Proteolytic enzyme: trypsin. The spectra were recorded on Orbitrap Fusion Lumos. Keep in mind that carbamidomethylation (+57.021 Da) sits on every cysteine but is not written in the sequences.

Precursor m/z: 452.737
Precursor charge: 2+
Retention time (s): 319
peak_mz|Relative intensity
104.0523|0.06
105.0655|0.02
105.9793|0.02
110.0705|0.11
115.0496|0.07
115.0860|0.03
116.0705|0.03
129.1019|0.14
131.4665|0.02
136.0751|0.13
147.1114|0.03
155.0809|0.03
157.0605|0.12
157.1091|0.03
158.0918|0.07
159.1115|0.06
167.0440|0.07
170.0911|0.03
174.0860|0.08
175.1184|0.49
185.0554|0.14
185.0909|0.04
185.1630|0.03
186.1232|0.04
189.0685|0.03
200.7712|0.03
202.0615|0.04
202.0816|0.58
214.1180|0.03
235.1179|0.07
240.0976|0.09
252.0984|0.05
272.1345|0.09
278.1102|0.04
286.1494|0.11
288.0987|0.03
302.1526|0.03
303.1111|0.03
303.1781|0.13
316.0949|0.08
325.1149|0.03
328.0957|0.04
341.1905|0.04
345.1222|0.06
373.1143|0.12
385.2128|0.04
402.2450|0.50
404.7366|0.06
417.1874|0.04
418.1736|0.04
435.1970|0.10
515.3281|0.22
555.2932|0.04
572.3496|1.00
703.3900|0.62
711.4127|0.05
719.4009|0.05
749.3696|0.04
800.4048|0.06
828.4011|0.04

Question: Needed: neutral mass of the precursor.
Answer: 903.459 Da; that is (m/z − 1.00728) times 2.

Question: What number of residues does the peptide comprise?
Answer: 8 residues in total.

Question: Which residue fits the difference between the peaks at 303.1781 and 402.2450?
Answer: Between the peaks lies a gap of 99.0669, matching valine (V), for which the residue mass is 99.0684.

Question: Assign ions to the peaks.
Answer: y5 572.3496, y6 703.3900, b2 202.0816, y3 402.2450, y1 175.1184, y4 515.3281, b2-NH3 185.0554, y2 303.1781, b4-NH3 373.1143, y2-NH3 286.1494, b3-NH3 316.0949, a2 174.0860, y1-NH3 158.0918, y7-NH3 800.4048, immonium M 104.0523, internal-NMG 303.1111, y1-H2O 157.1091, internal-MGL 302.1526, internal-MG 189.0685

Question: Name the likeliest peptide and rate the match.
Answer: SNMGLVQR
Reliability: firm

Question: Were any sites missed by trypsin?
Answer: Missed cleavages: none.

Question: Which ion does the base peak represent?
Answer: mz=572.3496; ion=y5; description=the last 5 residues (GLVQR), charge 1+